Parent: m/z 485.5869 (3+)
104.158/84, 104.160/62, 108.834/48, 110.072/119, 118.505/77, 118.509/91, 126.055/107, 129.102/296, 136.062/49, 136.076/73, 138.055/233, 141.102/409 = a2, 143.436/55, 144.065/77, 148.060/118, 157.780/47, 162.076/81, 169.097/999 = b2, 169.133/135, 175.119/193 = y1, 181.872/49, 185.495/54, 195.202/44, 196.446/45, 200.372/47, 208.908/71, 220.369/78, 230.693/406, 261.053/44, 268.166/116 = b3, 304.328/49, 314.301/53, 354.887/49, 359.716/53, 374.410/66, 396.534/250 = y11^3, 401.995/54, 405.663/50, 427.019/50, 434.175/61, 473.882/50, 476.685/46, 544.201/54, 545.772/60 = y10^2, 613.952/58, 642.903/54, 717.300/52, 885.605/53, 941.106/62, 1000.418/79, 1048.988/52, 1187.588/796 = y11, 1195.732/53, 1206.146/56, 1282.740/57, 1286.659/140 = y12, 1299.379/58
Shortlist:
  APVPGAQNSSQSRR 0.90
Elemental formula: C58H99N23O21 | Monoisotopic mass: 1453.7386 Da | Mass error: +0.2 ppm | Bond coverage: 4 of 13 | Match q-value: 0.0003 | Protein: Stomatin-like protein 2, mitochondrial (Stoml2, Q99JB2) | Residues: 322-335 | Species: Mus musculus

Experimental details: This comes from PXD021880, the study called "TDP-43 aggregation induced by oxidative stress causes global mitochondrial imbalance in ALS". Origin (species): Mus musculus. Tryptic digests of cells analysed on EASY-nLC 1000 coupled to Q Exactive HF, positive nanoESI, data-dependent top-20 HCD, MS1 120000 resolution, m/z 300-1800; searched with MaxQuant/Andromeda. Enzyme used for proteolysis: trypsin. The instrument was Q Exactive HF. These are deconvoluted peaks, so an ion of higher charge, the precursor included, can appear at its 1+ m/z.